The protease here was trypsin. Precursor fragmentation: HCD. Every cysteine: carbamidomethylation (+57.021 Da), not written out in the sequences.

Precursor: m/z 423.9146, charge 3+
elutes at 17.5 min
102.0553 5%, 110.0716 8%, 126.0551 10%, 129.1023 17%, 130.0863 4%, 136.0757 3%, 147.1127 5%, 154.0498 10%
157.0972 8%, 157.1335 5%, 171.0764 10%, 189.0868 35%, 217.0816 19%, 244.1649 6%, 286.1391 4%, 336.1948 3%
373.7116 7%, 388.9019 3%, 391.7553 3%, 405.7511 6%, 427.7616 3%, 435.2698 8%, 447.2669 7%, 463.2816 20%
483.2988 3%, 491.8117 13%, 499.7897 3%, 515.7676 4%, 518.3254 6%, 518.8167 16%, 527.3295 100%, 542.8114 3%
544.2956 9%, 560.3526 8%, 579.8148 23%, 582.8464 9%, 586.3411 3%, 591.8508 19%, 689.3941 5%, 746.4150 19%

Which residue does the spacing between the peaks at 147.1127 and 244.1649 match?
Peak-to-peak difference 97.0522; matches proline (P), residue mass 97.0528.

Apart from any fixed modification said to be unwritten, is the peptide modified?
No reportable modification.

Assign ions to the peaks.
y1 = 147.1127, y2 = 244.1649, y7++ = 435.2698, y8++ = 491.8117, y9++ = 527.3295, y10++ = 591.8508, b2 = 217.0816, y1-H2O = 129.1023, y1-NH3 = 130.0863, y8-NH3++ = 483.2988, y9-H2O++ = 518.3254, y9-NH3++ = 518.8167, y10-H2O++ = 582.8464, a2 = 189.0868, immonium E = 102.0553

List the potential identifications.
1. SEAIIARREPK (99%)

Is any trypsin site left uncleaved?
Missed after R7 and R8; count 2.

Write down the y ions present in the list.
y1, y2, y7, y8, y9 and y10.

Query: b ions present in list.
b2.